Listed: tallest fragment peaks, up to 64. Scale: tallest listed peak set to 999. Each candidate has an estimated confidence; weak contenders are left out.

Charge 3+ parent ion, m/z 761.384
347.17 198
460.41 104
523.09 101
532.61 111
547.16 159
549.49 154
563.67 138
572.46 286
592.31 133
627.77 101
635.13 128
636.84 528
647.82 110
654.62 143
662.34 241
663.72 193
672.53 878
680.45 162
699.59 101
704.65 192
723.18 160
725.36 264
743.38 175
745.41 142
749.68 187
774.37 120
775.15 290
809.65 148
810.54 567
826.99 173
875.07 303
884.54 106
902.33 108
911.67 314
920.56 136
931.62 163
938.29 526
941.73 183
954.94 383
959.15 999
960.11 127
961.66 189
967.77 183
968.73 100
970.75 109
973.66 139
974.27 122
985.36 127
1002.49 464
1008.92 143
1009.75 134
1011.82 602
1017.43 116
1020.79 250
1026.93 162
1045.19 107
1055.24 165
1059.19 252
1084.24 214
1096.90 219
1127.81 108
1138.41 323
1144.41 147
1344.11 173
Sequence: EIMSGQQAEAVEAYIDSISLK
How sure: 99%
Close rivals: none in contention
Mods: none
Formula: C98H160N24O36S
Theoretical neutral mass: 2281.1148 Da
Share of listed intensity explained: 53%
Bond coverage: 13 of 20
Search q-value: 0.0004
Taxon: Trichococcus patagoniensis
Residues whose order the peaks leave open: E1-I2, S4-Q7, A8-E9, S17-I18, L20-K21
Peak assignments:
347.17 198 y3+
460.41 104 unknown
523.09 101 b10++
532.61 111 unknown
547.16 159 y5+
549.49 154 unknown
563.67 138 b11-H2O++
572.46 286 b11++
592.31 133 unknown
627.77 101 unknown
635.13 128 unknown
636.84 528 b12++
647.82 110 unknown
654.62 143 y12++
662.34 241 y6+
663.72 193 b13-H2O++
672.53 878 b13++
680.45 162 unknown
699.59 101 unknown
704.65 192 unknown
723.18 160 unknown
725.36 264 unknown
743.38 175 unknown
745.41 142 unknown
749.68 187 unknown
774.37 120 b7+
775.15 290 y7+
809.65 148 unknown
810.54 567 b15++
826.99 173 unknown
875.07 303 unknown
884.54 106 unknown
902.33 108 unknown
911.67 314 b17++ or y17++
920.56 136 unknown
931.62 163 unknown
938.29 526 y8+
941.73 183 unknown
954.94 383 y18++
959.15 999 b18-H2O++
960.11 127 unknown
961.66 189 unknown
967.77 183 unknown
968.73 100 unknown
970.75 109 unknown
973.66 139 unknown
974.27 122 b9+
985.36 127 unknown
1002.49 464 unknown
1008.92 143 unknown
1009.75 134 unknown
1011.82 602 b19++
1017.43 116 unknown
1020.79 250 y19++
1026.93 162 unknown
1045.19 107 b10+
1055.24 165 unknown
1059.19 252 unknown
1084.24 214 unknown
1096.90 219 unknown
1127.81 108 unknown
1138.41 323 y10+
1144.41 147 b11+
1344.11 173 unknown

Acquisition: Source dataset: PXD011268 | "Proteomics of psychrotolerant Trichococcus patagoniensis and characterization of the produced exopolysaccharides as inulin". The sample comes from Trichococcus patagoniensis. Sample conditions: strain: DSM 18806T; material: cells; treatment: growth at 0 °C; extract: French press lysate, in-gel tryptic digest; fraction: gel slice b. Digestion was done with trypsin. Acquisition details: instrument LTQ Orbitrap, fragmentation CID. Fragment m/z values are accurate only to about 0.5.